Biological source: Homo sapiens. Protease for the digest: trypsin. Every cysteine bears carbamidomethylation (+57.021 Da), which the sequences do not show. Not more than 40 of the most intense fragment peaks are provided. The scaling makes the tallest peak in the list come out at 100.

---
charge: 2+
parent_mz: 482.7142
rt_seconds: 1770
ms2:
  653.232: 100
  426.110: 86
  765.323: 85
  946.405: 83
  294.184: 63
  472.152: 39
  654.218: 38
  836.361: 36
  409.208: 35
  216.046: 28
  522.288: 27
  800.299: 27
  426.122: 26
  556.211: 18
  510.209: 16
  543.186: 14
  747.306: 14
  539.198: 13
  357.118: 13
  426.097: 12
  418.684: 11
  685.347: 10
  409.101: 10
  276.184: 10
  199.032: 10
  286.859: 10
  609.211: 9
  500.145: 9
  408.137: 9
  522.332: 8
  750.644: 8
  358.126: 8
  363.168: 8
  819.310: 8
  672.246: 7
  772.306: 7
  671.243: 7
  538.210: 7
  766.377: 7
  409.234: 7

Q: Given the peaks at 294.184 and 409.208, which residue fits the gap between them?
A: The peaks are 115.024 apart, matching aspartate (D) with residue mass 115.027.

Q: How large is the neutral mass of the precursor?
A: 963.414 Da, where the mass equals 2 times (m/z − 1.00728).

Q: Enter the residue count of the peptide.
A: Its length is 7 residues.

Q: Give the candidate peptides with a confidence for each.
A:
1) QAY[+79.9663]LDFK	99%

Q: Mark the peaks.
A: b5-H2O (653.23); b3-NH3 (426.11); y5 (765.32); y2 (294.18); b5-NH3 (654.22); y6 (836.36); y3 (409.21); y4 (522.29); b6-H2O (800.30); b4 (556.21); int. AY[+79.9663]LD (543.19); y5-H2O (747.31); int. Y[+79.9663]L (357.12); y6²⁺ (418.68); b5 (671.24); b4-H2O (538.21)

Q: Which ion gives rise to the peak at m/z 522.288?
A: The peak at m/z 522.288 is y4: the last 4 residues (LDFK), charge 1+.

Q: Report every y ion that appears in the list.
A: y2, y3, y4, y5 and y6.

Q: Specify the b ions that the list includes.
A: b4 and b5.

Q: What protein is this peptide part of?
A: DnaJ homolog subfamily C member 9 (DNAJC9, Q8WXX5), residues 132 to 138.